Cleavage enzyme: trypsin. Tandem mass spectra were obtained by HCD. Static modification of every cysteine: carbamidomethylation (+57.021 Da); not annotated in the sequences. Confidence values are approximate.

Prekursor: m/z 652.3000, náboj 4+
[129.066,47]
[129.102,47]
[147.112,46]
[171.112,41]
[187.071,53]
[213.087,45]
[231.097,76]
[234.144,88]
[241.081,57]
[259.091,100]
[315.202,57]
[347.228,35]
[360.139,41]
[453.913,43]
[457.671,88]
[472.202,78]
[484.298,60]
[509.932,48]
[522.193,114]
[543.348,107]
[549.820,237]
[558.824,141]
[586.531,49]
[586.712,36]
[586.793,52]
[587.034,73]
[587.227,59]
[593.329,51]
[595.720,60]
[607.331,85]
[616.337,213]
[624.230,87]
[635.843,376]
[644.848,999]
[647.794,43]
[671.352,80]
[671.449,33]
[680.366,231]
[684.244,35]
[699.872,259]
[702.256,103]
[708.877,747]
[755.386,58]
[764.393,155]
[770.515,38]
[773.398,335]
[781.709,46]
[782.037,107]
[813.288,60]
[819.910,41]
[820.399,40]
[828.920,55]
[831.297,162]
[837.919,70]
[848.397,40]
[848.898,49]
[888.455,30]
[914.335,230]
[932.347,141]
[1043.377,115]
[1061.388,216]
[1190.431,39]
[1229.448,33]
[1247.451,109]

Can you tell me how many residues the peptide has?
25 residues.

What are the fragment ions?
GA internal = 129.07, y1-H2O = 129.10, y1 = 147.11, b2 = 171.11, GE internal = 187.07, ET-H2O internal = 213.09, ET internal = 231.10, y2 = 234.14, EE-H2O internal = 241.08, EE internal = 259.09, y3 = 347.23, ETE internal = 360.14, y13 3+ = 453.91, b5 = 472.20, y9-H2O 2+ = 484.30, y5 = 543.35, y10-H2O 2+ = 549.82, y10 2+ = 558.82, b6 = 587.23, y11-H2O 2+ = 607.33, y11 2+ = 616.34, y12-H2O 2+ = 635.84, y12 2+ = 644.85, precursor-H2O 4+ = 647.79, y6 = 671.45, y13 2+ = 680.37, b7-H2O = 684.24, y14-H2O 2+ = 699.87, b7 = 702.26, y14 2+ = 708.88, y15-H2O 2+ = 764.39, y7 = 770.52, y15 2+ = 773.40, b8-H2O = 813.29, y16-H2O 2+ = 828.92, b8 = 831.30, y16 2+ = 837.92, b9-H2O = 914.34, b9 = 932.35, b10-H2O = 1043.38, b10 = 1061.39, b11 = 1190.43, b12-H2O = 1229.45, b12 = 1247.45

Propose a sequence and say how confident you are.
IGDGEDDETEEGAGDMSQVKPVLSK
P(correct): 0.99
Alternatives: -

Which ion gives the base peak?
The peak at m/z 644.848 comes from y12 2+, that is, the last 12 residues (GDMSQVKPVLSK), charge 2+.

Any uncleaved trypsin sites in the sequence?
No site was missed.

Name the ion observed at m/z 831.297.
For m/z 831.297, the assignment is b8: the first 8 residues (IGDGEDDE), charge 1+.

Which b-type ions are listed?
b2, b5, b6, b7, b8, b9, b10, b11 and b12.